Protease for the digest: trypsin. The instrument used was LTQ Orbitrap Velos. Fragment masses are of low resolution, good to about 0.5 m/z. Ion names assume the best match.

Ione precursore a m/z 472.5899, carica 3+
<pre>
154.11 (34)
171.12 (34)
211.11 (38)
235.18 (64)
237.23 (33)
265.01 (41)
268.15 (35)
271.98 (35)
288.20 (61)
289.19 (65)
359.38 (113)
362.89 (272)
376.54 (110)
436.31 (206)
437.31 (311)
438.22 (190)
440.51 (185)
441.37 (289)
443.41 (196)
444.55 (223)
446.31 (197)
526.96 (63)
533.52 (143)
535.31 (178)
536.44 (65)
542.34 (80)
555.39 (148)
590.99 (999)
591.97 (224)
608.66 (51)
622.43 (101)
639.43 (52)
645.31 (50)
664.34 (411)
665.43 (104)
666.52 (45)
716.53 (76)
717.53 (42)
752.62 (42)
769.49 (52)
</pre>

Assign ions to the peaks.
y3	289.19
y4	436.31
y5	535.31
y5++	268.15
y6	664.34
y8++	437.31
b5	542.34
b6	639.43
b7++	376.54
b8++	441.37
b10-H2O++	555.39
b11-H2O++	590.99
y5 13C	536.44
y6 13C	665.43

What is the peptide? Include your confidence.
LKGQDPLEVM[Oxidation]AAK
Certainty: 0.99

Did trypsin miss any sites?
The count is 1, after K2.